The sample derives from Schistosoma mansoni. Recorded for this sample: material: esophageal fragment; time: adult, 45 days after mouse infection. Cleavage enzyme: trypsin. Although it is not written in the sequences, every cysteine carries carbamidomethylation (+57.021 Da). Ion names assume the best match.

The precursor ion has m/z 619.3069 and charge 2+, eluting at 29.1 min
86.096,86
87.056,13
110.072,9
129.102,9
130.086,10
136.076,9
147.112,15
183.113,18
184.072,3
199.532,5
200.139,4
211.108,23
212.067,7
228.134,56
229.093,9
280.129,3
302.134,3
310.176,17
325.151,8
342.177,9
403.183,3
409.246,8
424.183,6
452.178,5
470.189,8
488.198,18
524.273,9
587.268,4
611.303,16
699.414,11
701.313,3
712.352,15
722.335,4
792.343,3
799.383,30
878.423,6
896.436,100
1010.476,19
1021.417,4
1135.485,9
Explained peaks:
| m/z | ion |
|---|---|
| 147.112 | y1+ +K |
| 310.176 | y2+ +Y |
| 409.246 | y3+ +V |
| 524.273 | y4+ +D |
| 611.303 | y5+ +S |
| 712.352 | y6+ +T |
| 799.383 | y7+ +S |
| 896.436 | y8+ +P |
| 1010.476 | y9+ +N |
| 228.134 | b2+ +LN |
| 342.177 | b3+ +N |
| 129.102 | y1-H2O+ |
| 130.086 | y1-NH3+ |
| 878.423 | y8-H2O+ |
| 211.108 | b2-NH3+ |
| 325.151 | b3-NH3+ |
| 200.139 | a2+ |
| 229.093 | int. NN |
| 302.134 | int. SDV |
| 403.183 | int. TSDV |
| 488.198 | int. PSTSD |
| 587.268 | int. PSTSDV |
| 86.096 | L/I immonium |
| 87.056 | N immonium |
| 136.076 | Y immonium |
ID: LNNPSTSDVYK, 0.99
Chemical formula: C53H84N14O20 | Precursor error: +0.5 ppm | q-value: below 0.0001